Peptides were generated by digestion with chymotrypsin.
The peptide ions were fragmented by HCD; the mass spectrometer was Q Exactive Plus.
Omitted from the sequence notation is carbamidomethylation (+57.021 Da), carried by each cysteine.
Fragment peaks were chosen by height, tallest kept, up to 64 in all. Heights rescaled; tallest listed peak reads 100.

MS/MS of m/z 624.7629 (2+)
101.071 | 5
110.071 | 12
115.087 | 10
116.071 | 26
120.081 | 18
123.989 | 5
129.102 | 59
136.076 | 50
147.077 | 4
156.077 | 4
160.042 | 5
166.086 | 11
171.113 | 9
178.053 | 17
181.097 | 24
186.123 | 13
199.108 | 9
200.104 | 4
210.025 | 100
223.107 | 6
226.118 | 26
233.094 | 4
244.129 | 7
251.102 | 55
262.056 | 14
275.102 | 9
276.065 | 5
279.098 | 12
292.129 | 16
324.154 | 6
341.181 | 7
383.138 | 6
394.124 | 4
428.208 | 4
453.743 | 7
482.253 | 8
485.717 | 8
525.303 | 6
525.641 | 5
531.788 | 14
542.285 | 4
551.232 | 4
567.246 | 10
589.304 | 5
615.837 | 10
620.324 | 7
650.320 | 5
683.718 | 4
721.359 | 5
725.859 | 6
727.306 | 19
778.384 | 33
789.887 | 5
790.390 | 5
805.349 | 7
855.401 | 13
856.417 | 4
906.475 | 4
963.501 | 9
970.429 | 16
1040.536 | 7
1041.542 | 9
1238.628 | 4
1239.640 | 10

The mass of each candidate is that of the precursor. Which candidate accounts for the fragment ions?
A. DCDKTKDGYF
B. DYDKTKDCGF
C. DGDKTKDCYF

DYDKTKDCGF, candidate B. Matched fragment ions of the b and y series: 3 for A, 11 for B and 2 for C.

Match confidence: 99%
Annotated peaks: 166.086 is y1, 223.107 is y2, 383.138 is y3, 727.306 is y6, 855.401 is y7, 428.208 is y7++, 970.429 is y8, 485.717 is y8++, 567.246 is y9++, 279.098 is b2, 394.124 is b3, 251.102 is a2, 120.081 is immonium F, 136.076 is immonium Y